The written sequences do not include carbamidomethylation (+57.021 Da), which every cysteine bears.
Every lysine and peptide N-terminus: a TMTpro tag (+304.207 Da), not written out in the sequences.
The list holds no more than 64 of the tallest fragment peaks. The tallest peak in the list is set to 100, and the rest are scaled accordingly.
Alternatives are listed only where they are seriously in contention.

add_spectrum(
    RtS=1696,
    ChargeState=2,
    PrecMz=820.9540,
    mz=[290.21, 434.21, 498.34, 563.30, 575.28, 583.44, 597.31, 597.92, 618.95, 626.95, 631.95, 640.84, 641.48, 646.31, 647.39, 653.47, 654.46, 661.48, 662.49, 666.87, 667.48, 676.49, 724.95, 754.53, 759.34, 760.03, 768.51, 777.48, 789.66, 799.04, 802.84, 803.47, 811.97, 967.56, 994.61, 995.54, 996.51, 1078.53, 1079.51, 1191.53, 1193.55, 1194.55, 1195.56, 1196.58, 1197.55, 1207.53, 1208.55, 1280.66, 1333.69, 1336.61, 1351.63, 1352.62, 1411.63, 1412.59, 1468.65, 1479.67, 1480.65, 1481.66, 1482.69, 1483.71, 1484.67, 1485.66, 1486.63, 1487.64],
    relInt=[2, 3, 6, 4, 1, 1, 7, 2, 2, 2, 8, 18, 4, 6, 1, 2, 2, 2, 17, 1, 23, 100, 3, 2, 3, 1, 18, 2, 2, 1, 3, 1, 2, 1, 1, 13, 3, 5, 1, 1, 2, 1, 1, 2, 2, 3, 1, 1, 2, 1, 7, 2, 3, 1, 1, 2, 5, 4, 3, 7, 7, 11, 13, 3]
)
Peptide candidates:
1. EEKPTSAPSS: 0.99
PTMs: only the fixed ones
Formula: C58[13C]14H119N13[15N]4O25
Theoretical neutral mass: 1639.8914 Da
Precursor error: +1.2 ppm
Share of listed intensity explained: 58%
From protein: Alpha-crystallin A chain (CRYAA, P02489)
Position in protein: 164-173
Measured neutral mass: 1639.893 Da
Stretches of unproven order: P4-S6, P8-S9
Matched peaks: 676.49: b7(2+), 667.48: b7-H2O(2+), 768.51: b9(2+), 640.84: b6(2+), 995.54: b3, 1351.63: b7, 646.31: y7, 1078.53: y8, 563.30: b2, 1207.53: y9, 434.21: b1, 996.51: b3+i, 290.21: y3, 1352.62: b7+i, 811.97: precursor-H2O(2+), 1079.51: y8+i, 647.39: y7+i, 1208.55: y9+i

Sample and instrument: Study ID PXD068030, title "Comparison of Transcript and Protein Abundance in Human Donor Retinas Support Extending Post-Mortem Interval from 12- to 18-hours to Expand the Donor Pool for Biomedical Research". The biological source of the sample is Homo sapiens. Sample details: material: retina (macular punch inferior to fovea); mixed in multiplex: post-mortem interval 12 h and 18 h, 7 donors; fraction: high pH fraction 20% acetonitrile. Enzyme: trypsin. Instrument and fragmentation method: Orbitrap Eclipse, CID. Fragment masses are of low resolution, good to about 0.5 m/z.